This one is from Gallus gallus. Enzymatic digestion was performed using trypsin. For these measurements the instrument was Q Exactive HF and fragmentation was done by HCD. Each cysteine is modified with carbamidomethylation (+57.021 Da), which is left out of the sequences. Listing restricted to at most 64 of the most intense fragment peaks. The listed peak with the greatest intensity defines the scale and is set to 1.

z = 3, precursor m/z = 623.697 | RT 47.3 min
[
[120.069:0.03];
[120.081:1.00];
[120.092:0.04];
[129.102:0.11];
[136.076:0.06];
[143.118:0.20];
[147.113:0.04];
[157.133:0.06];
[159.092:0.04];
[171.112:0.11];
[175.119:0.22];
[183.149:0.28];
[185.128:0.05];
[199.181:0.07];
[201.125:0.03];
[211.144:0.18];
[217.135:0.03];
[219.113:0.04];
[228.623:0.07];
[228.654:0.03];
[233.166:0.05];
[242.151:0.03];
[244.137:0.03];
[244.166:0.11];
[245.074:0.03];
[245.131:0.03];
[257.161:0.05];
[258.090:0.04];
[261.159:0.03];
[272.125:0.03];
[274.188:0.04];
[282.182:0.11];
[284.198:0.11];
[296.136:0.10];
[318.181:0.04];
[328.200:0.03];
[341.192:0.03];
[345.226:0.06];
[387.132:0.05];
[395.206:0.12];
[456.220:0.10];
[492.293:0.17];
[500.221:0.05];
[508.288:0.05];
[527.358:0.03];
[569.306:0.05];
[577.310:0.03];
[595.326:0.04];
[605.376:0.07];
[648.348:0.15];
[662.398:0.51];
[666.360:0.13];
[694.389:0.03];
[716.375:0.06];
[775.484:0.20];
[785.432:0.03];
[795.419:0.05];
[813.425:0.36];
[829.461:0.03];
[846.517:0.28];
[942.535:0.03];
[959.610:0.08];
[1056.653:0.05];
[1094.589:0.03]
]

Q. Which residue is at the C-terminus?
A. Arginine, symbol R.

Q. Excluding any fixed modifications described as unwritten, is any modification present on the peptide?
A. No, nothing to report.

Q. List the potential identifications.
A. ASHVLSAFPLALGIFAVR - 99%

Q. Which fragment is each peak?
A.
175.119: y_1
274.188: y_2
345.226: y_3
492.293: y_4
605.376: y_5
662.398: y_6
775.484: y_7
846.517: y_8
959.610: y_9
1056.653: y_10
296.136: b_3
395.206: b_4
508.288: b_5
595.326: b_6
666.360: b_7
813.425: b_8
1094.589: b_11
257.161: y_2-NH3
328.200: y_3-NH3
577.310: b_6-H2O
648.348: b_7-H2O
795.419: b_8-H2O
785.432: a_8
143.118: internal-LG-CO
157.133: internal-LA-CO
171.112: internal-LG
183.149: internal-PL-CO
185.128: internal-LA
201.125: internal-LS
211.144: internal-PL
217.135: internal-FP-CO
219.113: internal-AF
233.166: internal-IF-CO
242.151: internal-ALG
245.131: internal-FP
261.159: internal-IF
282.182: internal-PLA
284.198: internal-LGI
318.181: internal-GIF
120.081: imm(F)

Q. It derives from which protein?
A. Ceramide synthase 5 (CERS5, A0A8V0ZL85), residues 42 to 59.